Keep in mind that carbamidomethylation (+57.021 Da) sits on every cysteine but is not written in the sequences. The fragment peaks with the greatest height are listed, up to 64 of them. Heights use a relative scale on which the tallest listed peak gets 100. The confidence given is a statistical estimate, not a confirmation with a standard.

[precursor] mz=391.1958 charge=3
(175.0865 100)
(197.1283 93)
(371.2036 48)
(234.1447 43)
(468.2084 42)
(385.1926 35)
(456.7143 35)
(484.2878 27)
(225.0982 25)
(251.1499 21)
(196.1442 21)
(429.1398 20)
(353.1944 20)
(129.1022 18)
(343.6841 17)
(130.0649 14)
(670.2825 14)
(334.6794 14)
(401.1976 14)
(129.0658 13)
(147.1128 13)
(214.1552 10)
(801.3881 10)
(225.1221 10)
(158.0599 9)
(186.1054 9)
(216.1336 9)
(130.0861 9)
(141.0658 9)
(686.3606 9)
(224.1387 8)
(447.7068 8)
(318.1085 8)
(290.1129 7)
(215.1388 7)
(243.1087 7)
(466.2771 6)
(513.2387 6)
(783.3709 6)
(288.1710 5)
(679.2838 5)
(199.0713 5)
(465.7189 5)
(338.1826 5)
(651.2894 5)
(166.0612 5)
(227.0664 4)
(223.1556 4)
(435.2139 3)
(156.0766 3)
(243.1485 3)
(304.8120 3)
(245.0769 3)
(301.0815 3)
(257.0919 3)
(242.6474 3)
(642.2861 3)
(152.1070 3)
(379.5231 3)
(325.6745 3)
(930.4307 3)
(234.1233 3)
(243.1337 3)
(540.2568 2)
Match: QLEDW[+15.9949]LHSK
Conf.: fairly high, 90%
PTMs: oxidation on W5; Molecular formula: C52H78N14O17; Calculated monoisotopic mass: 1170.5669 Da; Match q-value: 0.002; Taxon: Homo sapiens; Measured neutral mass: 1170.566 Da; Stretches of unproven order: Q1-L2
Fragment assignments: 147.1128 y1; 234.1447 y2; 371.2036 y3; 186.1054 y3(2+); 484.2878 y4; 242.6474 y4(2+); 686.3606 y5; 343.6841 y5(2+); 401.1976 y6(2+); 930.4307 y7; 465.7189 y7(2+); 513.2387 b8(2+); 129.1022 y1-H2O; 130.0861 y1-NH3; 216.1336 y2-H2O; 353.1944 y3-H2O; 466.2771 y4-H2O; 334.6794 y5-H2O(2+); 456.7143 y7-H2O(2+); 224.1387 b2-H2O; 225.1221 b2-NH3; 468.2084 b4-H2O; 670.2825 b5-H2O; 783.3709 b6-H2O; 214.1552 a2; 385.1926 precursor-H2O(3+); 215.1388 int(LE-CO); 223.1556 int(LH-CO); 225.0982 int(HS); 227.0664 int(ED-H2O); 243.1337 int(LE); 245.0769 int(ED); 251.1499 int(LH); 290.1129 int(DW[+15.9949]-CO); 318.1085 int(DW[+15.9949]); 338.1826 int(LHS); 540.2568 int(W[+15.9949]LHS)

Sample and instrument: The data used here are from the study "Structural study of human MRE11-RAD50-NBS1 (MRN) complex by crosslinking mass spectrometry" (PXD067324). The sample is from Homo sapiens. Recorded for this sample: material: purified recombinant MRN complex with ATM and DNA; strain: Expi293F (expression host); treatment: BS3 crosslinking with 80 bp dsDNA, ATP and ATM; extract: in-gel trypsin digest. Protease for the digest: trypsin. Instrument for these spectra: Orbitrap Exploris 480. Where isotope peaks gave a fragment's charge, it was converted to its singly charged m/z.